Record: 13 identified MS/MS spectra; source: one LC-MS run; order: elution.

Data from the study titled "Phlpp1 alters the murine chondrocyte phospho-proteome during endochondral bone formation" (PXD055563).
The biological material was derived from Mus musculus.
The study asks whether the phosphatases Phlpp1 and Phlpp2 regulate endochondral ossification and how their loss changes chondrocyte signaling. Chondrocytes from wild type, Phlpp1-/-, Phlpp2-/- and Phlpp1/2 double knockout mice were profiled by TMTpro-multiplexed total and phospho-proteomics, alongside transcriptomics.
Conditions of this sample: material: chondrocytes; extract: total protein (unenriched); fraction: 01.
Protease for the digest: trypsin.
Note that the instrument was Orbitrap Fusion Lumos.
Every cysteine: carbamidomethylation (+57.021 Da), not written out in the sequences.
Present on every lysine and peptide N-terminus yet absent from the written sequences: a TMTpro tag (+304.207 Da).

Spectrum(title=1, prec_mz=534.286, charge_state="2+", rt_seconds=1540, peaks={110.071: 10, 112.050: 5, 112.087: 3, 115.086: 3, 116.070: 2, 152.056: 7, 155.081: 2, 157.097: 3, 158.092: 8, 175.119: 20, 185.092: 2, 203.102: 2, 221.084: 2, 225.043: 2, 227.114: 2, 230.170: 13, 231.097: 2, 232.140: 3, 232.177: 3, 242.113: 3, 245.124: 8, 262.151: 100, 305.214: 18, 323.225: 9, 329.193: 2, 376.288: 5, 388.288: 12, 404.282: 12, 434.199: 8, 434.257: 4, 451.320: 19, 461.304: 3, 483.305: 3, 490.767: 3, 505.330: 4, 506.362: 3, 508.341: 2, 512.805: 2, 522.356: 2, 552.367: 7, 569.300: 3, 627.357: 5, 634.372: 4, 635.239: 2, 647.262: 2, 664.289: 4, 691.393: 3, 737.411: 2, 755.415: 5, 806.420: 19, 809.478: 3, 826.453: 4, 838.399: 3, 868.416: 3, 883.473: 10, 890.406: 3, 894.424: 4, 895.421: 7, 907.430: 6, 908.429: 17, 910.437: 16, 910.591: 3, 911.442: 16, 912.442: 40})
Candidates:
  VTEGDSR: 0.99
Peaks accounted for: 112.087 (imm. R-17), 158.092 (y1-17), 175.119 (y1), 245.124 (y2-17), 262.151 (y2), 305.214 (cleaved tag), 376.288 (a1), 404.282 (b1), 434.199 (y4), 505.330 (b2), 634.372 (b3), 647.262 (y6-17), 664.289 (y6), 691.393 (b4), 806.420 (b5)

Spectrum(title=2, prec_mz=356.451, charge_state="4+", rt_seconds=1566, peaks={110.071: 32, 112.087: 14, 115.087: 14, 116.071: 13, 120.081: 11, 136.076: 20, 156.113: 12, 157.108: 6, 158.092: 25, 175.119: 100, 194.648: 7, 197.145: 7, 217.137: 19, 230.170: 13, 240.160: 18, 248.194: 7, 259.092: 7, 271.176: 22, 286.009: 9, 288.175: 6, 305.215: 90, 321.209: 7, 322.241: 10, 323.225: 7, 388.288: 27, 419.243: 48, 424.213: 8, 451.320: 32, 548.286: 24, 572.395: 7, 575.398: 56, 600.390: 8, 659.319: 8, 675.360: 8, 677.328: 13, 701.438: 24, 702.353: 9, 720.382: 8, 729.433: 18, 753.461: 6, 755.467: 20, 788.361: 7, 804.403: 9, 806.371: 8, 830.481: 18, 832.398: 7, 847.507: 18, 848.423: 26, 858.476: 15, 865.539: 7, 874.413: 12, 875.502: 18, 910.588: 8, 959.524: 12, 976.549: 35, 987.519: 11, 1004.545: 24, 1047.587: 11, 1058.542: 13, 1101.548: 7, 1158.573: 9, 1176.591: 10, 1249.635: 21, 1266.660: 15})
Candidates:
  RREEEMIR: 0.99
Peaks accounted for: 112.087 (imm. R-17), 157.108 (y1-18), 158.092 (y1-17), 175.119 (y1), 271.176 (y2-17), 305.215 (cleaved tag), 419.243 (y3), 548.286 (y4), 600.390 (b2-17), 659.319 (y5-18), 677.328 (y5), 729.433 (b3-17), 788.361 (y6-18), 806.371 (y6), 847.507 (a4), 858.476 (b4-17), 875.502 (b4), 976.549 (a5), 987.519 (b5-17), 1004.545 (b5)

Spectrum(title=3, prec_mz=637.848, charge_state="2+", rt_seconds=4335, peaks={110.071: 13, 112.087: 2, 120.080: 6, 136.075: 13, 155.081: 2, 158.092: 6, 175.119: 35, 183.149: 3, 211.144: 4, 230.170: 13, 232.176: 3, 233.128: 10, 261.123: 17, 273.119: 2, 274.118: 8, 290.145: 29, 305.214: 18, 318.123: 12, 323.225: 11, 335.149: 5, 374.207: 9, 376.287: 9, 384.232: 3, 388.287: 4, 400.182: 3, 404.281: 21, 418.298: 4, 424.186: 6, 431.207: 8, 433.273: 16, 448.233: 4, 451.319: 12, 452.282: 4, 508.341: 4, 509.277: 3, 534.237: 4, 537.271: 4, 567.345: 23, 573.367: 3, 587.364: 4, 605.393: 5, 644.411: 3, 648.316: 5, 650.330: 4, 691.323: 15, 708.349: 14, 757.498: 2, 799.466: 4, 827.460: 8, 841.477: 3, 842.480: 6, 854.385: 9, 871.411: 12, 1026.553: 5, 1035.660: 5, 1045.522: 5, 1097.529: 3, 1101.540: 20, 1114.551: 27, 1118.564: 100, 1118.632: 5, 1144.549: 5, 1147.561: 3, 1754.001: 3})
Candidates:
  VYPYLCR: 0.99
Peaks accounted for: 112.087 (imm. R-17), 136.075 (imm. Y), 158.092 (y1-17), 175.119 (y1), 305.214 (cleaved tag), 318.123 (y2-17), 335.149 (y2), 374.207 (int PYL), 376.287 (a1), 404.281 (b1), 424.186 (int YPY), 431.207 (y3-17), 448.233 (y3), 534.237 (int PYLC), 537.271 (int YPYL), 567.345 (b2), 691.323 (y5-17), 708.349 (y5), 799.466 (a4), 827.460 (b4), 854.385 (y6-17), 871.411 (y6)

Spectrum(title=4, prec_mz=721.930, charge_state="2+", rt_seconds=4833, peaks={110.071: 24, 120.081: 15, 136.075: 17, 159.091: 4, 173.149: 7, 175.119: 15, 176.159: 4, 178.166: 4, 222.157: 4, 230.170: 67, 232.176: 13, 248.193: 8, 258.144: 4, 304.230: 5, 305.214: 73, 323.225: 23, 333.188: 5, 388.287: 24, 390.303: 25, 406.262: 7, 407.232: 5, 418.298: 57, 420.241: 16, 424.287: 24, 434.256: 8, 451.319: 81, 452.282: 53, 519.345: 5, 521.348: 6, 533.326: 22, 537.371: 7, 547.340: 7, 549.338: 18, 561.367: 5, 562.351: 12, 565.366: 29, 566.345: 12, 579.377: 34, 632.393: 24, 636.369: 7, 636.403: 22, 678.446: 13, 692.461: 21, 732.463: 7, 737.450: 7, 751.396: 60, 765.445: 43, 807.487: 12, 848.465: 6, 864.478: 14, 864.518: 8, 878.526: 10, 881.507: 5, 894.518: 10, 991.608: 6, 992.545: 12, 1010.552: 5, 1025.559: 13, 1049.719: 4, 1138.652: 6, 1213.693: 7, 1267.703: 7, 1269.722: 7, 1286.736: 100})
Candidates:
  LMSDLQK: 0.99
Peaks accounted for: 305.214 (cleaved tag), 390.303 (a1), 418.298 (b1), 451.319 (y1), 521.348 (a2), 549.338 (b2), 561.367 (y2-18), 562.351 (y2-17), 579.377 (y2), 636.369 (b3), 692.461 (y3), 751.396 (b4), 807.487 (y4), 864.478 (b5), 894.518 (y5), 992.545 (b6), 1025.559 (y6)

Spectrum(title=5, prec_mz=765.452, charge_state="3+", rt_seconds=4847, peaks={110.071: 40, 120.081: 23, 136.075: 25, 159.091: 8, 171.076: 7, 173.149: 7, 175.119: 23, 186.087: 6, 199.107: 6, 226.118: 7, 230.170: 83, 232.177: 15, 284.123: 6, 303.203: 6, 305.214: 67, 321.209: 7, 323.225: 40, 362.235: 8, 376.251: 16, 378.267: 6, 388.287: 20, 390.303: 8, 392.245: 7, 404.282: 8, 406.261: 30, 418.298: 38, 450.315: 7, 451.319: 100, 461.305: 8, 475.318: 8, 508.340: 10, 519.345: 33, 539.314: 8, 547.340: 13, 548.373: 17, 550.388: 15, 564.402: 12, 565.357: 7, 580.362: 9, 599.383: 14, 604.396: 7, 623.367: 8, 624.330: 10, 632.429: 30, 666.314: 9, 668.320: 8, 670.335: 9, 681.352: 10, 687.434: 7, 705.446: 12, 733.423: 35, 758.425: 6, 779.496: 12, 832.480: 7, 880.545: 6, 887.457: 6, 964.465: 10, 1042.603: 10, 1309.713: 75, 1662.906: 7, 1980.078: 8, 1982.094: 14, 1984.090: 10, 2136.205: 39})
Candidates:
  TLLFTSEGEKEK: 0.99
Peaks accounted for: 120.081 (imm. F), 305.214 (cleaved tag), 378.267 (a1), 406.261 (b1), 451.319 (y1), 519.345 (b2), 580.362 (y2), 632.429 (b3), 758.425 (y8^2), 779.496 (b4), 880.545 (b5), 1662.906 (y9)

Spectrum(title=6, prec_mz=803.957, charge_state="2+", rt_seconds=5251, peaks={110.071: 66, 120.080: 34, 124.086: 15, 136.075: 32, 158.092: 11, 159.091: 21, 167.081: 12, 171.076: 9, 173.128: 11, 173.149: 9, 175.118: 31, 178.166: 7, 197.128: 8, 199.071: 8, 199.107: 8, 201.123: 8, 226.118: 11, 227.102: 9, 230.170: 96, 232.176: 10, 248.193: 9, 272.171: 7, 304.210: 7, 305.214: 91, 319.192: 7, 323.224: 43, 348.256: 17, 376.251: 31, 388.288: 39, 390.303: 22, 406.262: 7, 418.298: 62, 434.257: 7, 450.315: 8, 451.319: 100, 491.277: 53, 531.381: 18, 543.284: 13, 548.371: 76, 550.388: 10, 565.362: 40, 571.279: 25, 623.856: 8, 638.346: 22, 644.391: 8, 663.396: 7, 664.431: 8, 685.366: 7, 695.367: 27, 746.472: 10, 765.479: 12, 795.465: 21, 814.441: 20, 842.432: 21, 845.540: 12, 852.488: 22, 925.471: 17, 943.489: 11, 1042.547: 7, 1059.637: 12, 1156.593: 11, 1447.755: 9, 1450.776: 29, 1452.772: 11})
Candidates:
  ADFGFTVNK: 0.99
Peaks accounted for: 120.080 (imm. F), 305.214 (cleaved tag), 348.256 (a1), 376.251 (b1), 451.319 (y1), 491.277 (b2), 565.362 (y2), 638.346 (b3), 664.431 (y3), 695.367 (b4), 765.479 (y4), 814.441 (a5), 842.432 (b5), 925.471 (b6-18), 943.489 (b6), 1042.547 (b7), 1156.593 (b8)

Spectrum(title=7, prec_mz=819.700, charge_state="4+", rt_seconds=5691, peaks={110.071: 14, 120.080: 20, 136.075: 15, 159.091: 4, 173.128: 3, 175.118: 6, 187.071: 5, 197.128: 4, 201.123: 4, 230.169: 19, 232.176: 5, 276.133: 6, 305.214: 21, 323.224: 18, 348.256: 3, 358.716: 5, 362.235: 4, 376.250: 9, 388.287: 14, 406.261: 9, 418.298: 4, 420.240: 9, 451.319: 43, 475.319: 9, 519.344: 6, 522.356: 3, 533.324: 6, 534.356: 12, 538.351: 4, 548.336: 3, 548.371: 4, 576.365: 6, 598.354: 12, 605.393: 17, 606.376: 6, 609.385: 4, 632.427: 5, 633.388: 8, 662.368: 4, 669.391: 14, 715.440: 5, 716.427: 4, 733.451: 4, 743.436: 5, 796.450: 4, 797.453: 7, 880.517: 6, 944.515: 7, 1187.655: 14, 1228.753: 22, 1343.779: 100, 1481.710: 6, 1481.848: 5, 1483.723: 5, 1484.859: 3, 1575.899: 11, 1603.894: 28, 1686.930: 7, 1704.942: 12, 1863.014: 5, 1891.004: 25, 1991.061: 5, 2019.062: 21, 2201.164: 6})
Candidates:
  AVTGYKDPYTGEQISLFQAM[+15.9949]K: 0.99
Peaks accounted for: 120.080 (imm. F), 136.075 (imm. Y), 173.128 (int VT-28), 187.071 (int GE), 201.123 (int VT), 276.133 (int FQ), 305.214 (cleaved tag), 348.256 (a1), 376.250 (b1), 451.319 (y1), 475.319 (b2), 534.356 (y2-64), 548.336 (int KD), 548.371 (a3), 576.365 (b3), 598.354 (y2), 605.393 (a4), 633.388 (b4), 669.391 (y3), 733.451 (y4-64), 796.450 (b5), 797.453 (y4), 880.517 (y5-64), 944.515 (y5), 1228.753 (b6), 1343.779 (b7), 1575.899 (a9), 1603.894 (b9), 1686.930 (b10-18), 1704.942 (b10), 1863.014 (a12), 1891.004 (b12), 1991.061 (a13), 2019.062 (b13), 2201.164 (b15-18)

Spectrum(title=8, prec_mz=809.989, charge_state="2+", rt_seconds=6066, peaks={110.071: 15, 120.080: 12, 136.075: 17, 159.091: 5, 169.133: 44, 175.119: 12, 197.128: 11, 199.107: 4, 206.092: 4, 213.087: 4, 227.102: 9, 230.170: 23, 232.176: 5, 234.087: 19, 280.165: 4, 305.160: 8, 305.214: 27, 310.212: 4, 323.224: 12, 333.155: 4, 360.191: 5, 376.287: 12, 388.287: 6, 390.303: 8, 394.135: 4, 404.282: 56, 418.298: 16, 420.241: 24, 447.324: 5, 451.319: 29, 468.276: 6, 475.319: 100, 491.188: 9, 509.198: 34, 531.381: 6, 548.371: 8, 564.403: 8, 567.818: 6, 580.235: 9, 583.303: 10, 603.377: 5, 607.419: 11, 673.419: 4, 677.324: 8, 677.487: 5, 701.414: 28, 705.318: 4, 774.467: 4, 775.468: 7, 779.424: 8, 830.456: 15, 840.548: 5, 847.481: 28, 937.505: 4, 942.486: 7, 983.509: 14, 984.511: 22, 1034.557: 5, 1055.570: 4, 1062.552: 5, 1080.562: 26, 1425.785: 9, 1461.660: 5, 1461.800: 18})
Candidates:
  DYPVYLLK: 0.90
Peaks accounted for: 136.075 (imm. Y), 305.214 (cleaved tag), 420.241 (b1), 451.319 (y1), 564.403 (y2), 583.303 (b2), 677.487 (y3), 779.424 (b4), 840.548 (y4), 942.486 (b5), 1055.570 (b6)

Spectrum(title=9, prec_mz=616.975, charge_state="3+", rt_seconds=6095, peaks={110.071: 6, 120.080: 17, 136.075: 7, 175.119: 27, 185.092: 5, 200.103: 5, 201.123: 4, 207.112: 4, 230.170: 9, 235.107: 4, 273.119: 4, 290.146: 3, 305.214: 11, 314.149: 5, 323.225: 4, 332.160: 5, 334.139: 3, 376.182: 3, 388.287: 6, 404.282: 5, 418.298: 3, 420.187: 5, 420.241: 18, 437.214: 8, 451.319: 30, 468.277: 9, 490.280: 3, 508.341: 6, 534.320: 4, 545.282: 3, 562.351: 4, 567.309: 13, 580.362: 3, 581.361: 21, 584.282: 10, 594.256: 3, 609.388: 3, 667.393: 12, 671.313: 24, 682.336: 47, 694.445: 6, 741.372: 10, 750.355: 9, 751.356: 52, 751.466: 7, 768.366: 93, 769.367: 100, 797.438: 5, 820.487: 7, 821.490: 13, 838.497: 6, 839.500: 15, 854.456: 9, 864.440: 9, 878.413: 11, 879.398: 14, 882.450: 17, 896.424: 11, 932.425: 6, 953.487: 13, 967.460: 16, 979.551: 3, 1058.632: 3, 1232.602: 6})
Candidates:
  DFDSLAQPSFFDR: 0.99
Peaks accounted for: 120.080 (imm. F), 175.119 (y1), 185.092 (int PS), 200.103 (int AQ), 201.123 (int SL), 207.112 (int SF-28), 235.107 (int SF), 273.119 (y2-17), 290.146 (y2), 305.214 (cleaved tag), 314.149 (int PSF-18), 332.160 (int PSF), 420.187 (y3-17), 420.241 (b1), 437.214 (y3), 567.309 (b2), 584.282 (y4), 594.256 (int PSFFD), 671.313 (y5), 682.336 (b3), 741.372 (a4), 750.355 (y6-18), 751.356 (b4-18), 768.366 (y6), 769.367 (b4), 854.456 (a5), 864.440 (b5-18), 878.413 (y7-18), 879.398 (y7-17), 882.450 (b5), 896.424 (y7), 953.487 (b6), 967.460 (y8)

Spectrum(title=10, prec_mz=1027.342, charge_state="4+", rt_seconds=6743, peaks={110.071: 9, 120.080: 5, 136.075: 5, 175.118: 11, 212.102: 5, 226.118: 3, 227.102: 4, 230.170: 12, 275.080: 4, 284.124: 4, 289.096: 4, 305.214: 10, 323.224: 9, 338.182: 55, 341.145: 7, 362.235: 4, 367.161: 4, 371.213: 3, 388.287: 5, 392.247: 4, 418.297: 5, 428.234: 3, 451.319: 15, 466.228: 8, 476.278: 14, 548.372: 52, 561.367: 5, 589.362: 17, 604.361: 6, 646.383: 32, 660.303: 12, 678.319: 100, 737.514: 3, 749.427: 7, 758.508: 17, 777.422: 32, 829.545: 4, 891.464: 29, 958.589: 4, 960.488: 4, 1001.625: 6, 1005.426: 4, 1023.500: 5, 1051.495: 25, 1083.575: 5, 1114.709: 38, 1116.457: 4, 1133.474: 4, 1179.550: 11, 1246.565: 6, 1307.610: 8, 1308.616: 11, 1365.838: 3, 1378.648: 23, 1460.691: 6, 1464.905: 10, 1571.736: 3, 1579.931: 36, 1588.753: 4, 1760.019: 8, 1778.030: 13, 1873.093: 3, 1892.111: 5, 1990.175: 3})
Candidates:
  KYTLPPGVDPTLVSSSLSPEGTLTVEAPLPK: 0.90
Peaks accounted for: 136.075 (imm. Y), 284.124 (int PEG), 305.214 (cleaved tag), 451.319 (y1), 466.228 (int PPGVD), 548.372 (y2), 737.514 (b1), 758.508 (y4), 829.545 (y5), 958.589 (y6), 1001.625 (b3), 1114.709 (b4), 1365.838 (b7), 1464.905 (b8), 1579.931 (b9), 1760.019 (b11-18), 1778.030 (b11), 1873.093 (b12-18), 1990.175 (b13)

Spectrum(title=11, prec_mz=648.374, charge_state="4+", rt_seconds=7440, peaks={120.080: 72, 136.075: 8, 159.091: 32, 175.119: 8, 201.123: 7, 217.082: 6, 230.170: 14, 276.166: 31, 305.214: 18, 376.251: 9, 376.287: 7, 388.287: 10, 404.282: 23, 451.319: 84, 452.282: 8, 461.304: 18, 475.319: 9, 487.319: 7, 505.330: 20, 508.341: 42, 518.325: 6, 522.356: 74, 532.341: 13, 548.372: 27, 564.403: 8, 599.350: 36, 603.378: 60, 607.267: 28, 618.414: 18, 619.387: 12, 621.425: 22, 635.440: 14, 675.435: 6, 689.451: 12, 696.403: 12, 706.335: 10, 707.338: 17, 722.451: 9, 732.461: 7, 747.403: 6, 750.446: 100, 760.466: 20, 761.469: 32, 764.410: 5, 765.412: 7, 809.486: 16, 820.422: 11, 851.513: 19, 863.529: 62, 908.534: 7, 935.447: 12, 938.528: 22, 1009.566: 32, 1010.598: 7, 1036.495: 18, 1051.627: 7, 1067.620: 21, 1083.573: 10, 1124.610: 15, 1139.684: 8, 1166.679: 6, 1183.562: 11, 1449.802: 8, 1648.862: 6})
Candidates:
  AVGAFLFGVSASQSLTDIAK: 0.99
Peaks accounted for: 120.080 (imm. F), 201.123 (int SL), 217.082 (int TD), 305.214 (cleaved tag), 376.251 (b1), 451.319 (y1), 475.319 (b2), 505.330 (y2-17), 522.356 (y2), 532.341 (b3), 603.378 (b4), 618.414 (y3-17), 635.440 (y3), 722.451 (a5), 732.461 (y4-18), 750.446 (b5), 851.513 (y5), 863.529 (b6), 1010.598 (b7), 1051.627 (y7), 1067.620 (b8), 1166.679 (b9)

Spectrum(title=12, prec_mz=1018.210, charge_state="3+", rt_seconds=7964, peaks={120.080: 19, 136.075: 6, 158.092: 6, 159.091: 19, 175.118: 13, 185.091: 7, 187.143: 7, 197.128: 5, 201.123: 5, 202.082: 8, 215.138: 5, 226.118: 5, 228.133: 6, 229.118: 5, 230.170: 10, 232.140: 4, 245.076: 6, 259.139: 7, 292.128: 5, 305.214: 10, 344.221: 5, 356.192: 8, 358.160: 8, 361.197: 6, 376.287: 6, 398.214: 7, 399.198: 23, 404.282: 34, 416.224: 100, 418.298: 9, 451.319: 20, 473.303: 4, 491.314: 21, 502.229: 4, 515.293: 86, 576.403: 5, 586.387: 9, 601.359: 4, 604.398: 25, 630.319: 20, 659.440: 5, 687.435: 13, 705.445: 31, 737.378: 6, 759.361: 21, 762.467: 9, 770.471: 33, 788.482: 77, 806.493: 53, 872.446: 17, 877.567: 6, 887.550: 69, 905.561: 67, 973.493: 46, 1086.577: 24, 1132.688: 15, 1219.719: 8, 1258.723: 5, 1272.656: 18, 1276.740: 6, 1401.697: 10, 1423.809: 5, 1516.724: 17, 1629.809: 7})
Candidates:
  VSLTTVLNSGFLDEWLTLEDVPSGR: 0.99
Peaks accounted for: 120.080 (imm. F), 158.092 (y1-17), 159.091 (imm. W), 175.118 (y1), 185.091 (int PS), 187.143 (int LT-28), 197.128 (int VP), 201.123 (int SL), 202.082 (int NS), 215.138 (int LT), 228.133 (int LN), 229.118 (int LD), 232.140 (y2), 245.076 (int DE), 292.128 (int SGF), 305.214 (cleaved tag), 358.160 (int LDE), 376.287 (a1), 398.214 (y4-18), 399.198 (y4-17), 404.282 (b1), 416.224 (y4), 473.303 (b2-18), 491.314 (b2), 515.293 (y5), 576.403 (a3), 586.387 (b3-18), 604.398 (b3), 630.319 (y6), 687.435 (b4-18), 705.445 (b4), 759.361 (y7), 788.482 (b5-18), 806.493 (b5), 872.446 (y8), 877.567 (a6), 887.550 (b6-18), 905.561 (b6), 973.493 (y9), 1086.577 (y10), 1132.688 (b8), 1219.719 (b9), 1258.723 (b10-18), 1272.656 (y11), 1276.740 (b10), 1401.697 (y12), 1423.809 (b11), 1516.724 (y13), 1629.809 (y14)

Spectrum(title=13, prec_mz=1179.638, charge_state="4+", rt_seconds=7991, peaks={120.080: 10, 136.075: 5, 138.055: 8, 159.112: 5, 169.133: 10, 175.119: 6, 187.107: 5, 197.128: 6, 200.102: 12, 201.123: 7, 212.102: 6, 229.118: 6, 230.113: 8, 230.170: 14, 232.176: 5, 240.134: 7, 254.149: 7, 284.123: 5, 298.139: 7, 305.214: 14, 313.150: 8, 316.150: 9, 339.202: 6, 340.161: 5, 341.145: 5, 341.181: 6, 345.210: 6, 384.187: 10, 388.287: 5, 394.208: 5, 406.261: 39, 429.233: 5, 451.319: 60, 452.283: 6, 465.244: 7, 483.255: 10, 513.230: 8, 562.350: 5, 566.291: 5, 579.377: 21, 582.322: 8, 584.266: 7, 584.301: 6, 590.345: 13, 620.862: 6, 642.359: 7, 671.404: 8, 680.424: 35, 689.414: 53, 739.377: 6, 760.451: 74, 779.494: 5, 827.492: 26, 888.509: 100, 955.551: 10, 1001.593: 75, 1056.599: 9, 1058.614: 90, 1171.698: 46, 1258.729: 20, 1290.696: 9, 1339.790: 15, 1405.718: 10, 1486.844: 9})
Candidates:
  TPSVAQIGISVELLDSLAQQTPVGSAAVSSVDSFTQFTQK: 0.90
Peaks accounted for: 120.080 (imm. F), 159.112 (int SV-28), 169.133 (int PV-28), 187.107 (int SV), 197.128 (int PV), 200.102 (int AQ), 201.123 (int IS), 212.102 (int QT-18), 229.118 (int VE), 230.113 (int QT), 254.149 (int PVG), 298.139 (int SVE-18), 305.214 (cleaved tag), 316.150 (int SVE), 341.181 (int PVGS), 406.261 (b1), 429.233 (int ISVE), 451.319 (y1), 483.255 (int PSVAQ), 562.350 (a3), 579.377 (y2), 590.345 (b3), 671.404 (b4-18), 680.424 (y3), 689.414 (b4), 760.451 (b5), 827.492 (y4), 888.509 (b6), 955.551 (y5), 1001.593 (b7), 1056.599 (y6), 1058.614 (b8), 1171.698 (b9), 1258.729 (b10), 1290.696 (y8), 1339.790 (b11-18), 1405.718 (y9), 1486.844 (b12)